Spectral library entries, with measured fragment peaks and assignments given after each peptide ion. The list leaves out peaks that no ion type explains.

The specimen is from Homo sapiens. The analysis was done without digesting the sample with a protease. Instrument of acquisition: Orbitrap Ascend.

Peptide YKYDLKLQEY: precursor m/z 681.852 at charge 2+
136.076,"45" imm(Y)
182.082,"16" y1
275.139,"9" b2-NH3
292.166,"30" b2
293.113,"17" y2-H2O
392.182,"4" internal YDL
455.228,"7" b3
520.277,"10" internal KYDL
570.255,"5" b4
793.446,"16" y6
811.433,"5" b6
890.464,"16" y7-H2O
906.505,"3" b7-H2O
908.474,"18" y7
1052.580,"9" b8
1054.520,"5" y8-NH3
1071.537,"92" y8
1181.621,"13" b9
1199.629,"36" y9
1362.692,"100" precursor
Certainty: firm, 99%

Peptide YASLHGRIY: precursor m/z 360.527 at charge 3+
110.071,"11" imm(H)
136.076,"65" imm(Y)
173.129,"6" internal SL-CO
201.123,"2" internal SL
207.113,"7" a2
214.130,"2" internal GR
223.155,"1" internal LH-CO
235.108,"1" b2
251.150,"2" internal LH
338.183,"1" internal SLH
351.189,"2" internal HGR
464.274,"1" internal LHGR
508.288,"38" y4
628.318,"2" y5-NH3
645.347,"100" y5
758.430,"18" y6
827.449,"1" y7-H2O
845.465,"14" y7
898.490,"5" b8
916.500,"18" y8
Certainty: firm, 99%

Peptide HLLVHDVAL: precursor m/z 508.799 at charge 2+
110.071,"16" imm(H)
132.102,"4" y1
203.139,"4" y2
223.156,"6" a2
251.150,"8" b2
253.094,"4" internal HD
346.224,"5" b3-H2O
352.163,"2" internal VHD
364.235,"3" b3
423.202,"2" internal HDVA
435.308,"2" a4
463.303,"9" b4
465.245,"4" internal LVHD
600.362,"18" b5
715.389,"100" b6
786.461,"19" a7
814.458,"13" b7
885.499,"8" b8
Certainty: firm, 99%

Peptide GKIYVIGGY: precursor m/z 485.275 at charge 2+
136.076,"77" imm(Y)
182.081,"100" y1
186.124,"12" b2
239.103,"71" y2
281.198,"7" b3-H2O
296.124,"13" y3
299.208,"8" b3
376.222,"7" internal IYV
409.209,"9" y4
462.273,"9" b4
561.340,"19" b5
674.424,"11" b6
731.446,"8" b7
788.465,"10" b8
Certainty: firm, 99%

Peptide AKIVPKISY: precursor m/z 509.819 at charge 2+
136.076,"11" imm(Y)
182.081,"15" y1
183.113,"4" b2-NH3
200.140,"38" b2
226.155,"27" internal PK
269.113,"12" y2
295.213,"10" b3-H2O
296.197,"2" b3-NH3
313.224,"17" b3
325.223,"5" internal VPK
339.239,"17" internal PKI
341.254,"5" internal KIV
384.297,"4" a4
412.292,"12" b4
426.272,"8" internal PKIS
438.308,"10" internal KIVP
589.337,"3" y5-H2O
607.346,"100" y5
706.414,"47" y6
732.514,"3" b7-H2O
750.524,"9" b7
819.498,"45" y7
837.561,"3" b8
947.593,"13" y8
Certainty: firm, 99%